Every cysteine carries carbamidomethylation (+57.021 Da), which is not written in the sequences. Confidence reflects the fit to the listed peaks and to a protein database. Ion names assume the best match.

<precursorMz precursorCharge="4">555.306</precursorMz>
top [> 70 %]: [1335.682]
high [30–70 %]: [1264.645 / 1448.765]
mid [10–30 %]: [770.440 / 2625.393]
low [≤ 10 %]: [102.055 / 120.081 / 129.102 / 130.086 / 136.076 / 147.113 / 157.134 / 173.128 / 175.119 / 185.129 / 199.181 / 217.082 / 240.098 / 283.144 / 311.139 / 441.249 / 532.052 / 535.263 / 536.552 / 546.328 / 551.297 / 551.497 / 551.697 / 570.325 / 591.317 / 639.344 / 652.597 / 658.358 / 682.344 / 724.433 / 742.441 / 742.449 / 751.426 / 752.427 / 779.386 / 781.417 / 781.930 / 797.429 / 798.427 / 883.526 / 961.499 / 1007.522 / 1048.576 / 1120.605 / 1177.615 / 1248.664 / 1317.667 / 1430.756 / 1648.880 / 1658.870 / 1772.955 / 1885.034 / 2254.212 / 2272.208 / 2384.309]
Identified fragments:
y1: 175.119
y4: 535.263
y6: 779.386
y8: 1048.576
y9: 1177.615
y10: 1264.645
y11: 1335.682
y12: 1448.765
y14: 1648.880
b5: 570.325
b7: 770.440
b8: 883.526
y11-H2O: 1317.667
y12-H2O: 1430.756
b2-H2O 2+: 120.081
b6-H2O: 639.344
b7-H2O: 752.427
a7: 742.441
internal AL-CO: 157.134
internal AL: 185.129
internal ES: 217.082
imm. E: 102.055
Best match: KQALESILASERLPFSCLR - 99%
PTMs: only the fixed ones | Molecular formula: C97H164N28O29S | Calculated mass: 2217.1940 Da | Explained intensity: 75% | Bonds covered: 9 of 18 | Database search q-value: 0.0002 | From protein: Rab3 GTPase-activating protein non-catalytic subunit (RAB3GAP2, Q9H2M9) | Location: 592-610 | Residues the ladder does not order: K1-E5, S6-I7, R12-L13, P14-F15, S16-L18

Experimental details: The sample under study is from Homo sapiens. The study identifies interaction partners of the ER protein PDZD8 and of Protrudin (ZFYVE27) to characterise an ER–late endosome membrane contact site. Endogenous proteins were immunoprecipitated from crosslinked HCT116 cells with anti-PDZD8 or anti-Protrudin antibodies, or without antibody as control, in three biological replicates each, and analysed by label-free mass spectrometry. Sample conditions: strain: HCT116; material: cells; treatment: DSP crosslinking; extract: immunoprecipitation, on-bead tryptic digest. The peptides come from proteins digested with trypsin. Tandem mass spectra were obtained on Q Exactive Plus. Where isotope peaks gave a fragment's charge, it was converted to its singly charged m/z.